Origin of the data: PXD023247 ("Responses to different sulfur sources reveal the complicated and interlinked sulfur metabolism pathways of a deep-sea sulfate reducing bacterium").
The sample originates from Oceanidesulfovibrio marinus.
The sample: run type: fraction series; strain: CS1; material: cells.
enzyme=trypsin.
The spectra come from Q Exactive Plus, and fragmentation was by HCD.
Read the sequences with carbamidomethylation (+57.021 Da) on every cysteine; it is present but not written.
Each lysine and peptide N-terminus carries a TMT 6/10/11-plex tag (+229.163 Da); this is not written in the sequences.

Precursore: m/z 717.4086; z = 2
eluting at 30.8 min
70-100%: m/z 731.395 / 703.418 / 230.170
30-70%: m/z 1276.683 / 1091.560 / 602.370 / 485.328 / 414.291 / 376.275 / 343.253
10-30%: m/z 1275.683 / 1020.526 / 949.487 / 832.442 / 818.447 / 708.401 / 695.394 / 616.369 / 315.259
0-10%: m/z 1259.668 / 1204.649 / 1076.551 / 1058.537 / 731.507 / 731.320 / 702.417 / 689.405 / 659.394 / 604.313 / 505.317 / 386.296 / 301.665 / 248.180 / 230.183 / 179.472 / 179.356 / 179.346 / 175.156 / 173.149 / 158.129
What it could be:
1. LAAMDTPEK (0.99)
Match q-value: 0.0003
Measured neutral mass: 1432.803 Da
Labelled peaks: 230.17 cleaved tag, 315.26 a1, 343.25 b1, 376.28 y1, 386.30 a2, 414.29 b2, 485.33 b3, 505.32 y2, 602.37 y3, 616.37 b4, 703.42 y4, 708.40 precursor-H2O^2+, 731.40 b5, 818.45 y5, 832.44 b6, 949.49 y6, 1020.53 y7, 1058.54 b8, 1091.56 y8